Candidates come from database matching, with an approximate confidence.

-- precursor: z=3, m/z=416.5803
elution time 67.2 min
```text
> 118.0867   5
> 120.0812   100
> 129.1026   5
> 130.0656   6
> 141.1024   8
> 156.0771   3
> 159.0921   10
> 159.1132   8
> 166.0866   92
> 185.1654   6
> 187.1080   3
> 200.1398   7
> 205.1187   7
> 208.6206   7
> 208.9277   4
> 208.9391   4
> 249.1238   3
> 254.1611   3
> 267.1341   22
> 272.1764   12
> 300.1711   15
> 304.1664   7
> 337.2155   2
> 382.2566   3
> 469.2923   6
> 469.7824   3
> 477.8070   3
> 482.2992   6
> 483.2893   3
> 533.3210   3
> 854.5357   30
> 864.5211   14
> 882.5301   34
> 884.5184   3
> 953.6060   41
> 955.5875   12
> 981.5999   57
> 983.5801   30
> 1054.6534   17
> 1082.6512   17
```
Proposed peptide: RPKKWSVVTF - very high, 99%
PTMs: none | Formula: C60H94N16O13 | Matched intensity: 74% | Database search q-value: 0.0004 | Observed mass: 1246.719 Da | Residues whose order the peaks leave open: R1-P2, K4-V7
Ion assignments:
Imm-F 120.08
Imm-W 159.09
int(SV-CO) 159.11
y1 166.09
int(SV) 187.11
y2-H2O 249.12
b2 254.16
y2 267.13
b3 382.26
b8-H2O++ 482.30
a7 854.54
b7-H2O 864.52
b7 882.53
a8 953.61
b8 981.60
a9 1054.65
b9 1082.65

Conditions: The sample was taken from Homo sapiens. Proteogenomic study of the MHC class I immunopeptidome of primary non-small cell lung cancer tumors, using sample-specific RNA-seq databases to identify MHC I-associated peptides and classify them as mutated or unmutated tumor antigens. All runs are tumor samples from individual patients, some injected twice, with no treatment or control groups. The sample: material: lung tumor tissue; clinical group: non-small cell lung carcinoma; extract: MHC class I immunoprecipitation (W6/32), eluted peptides. Measurement was carried out with no protease digestion. The measurements were made on orbitrap.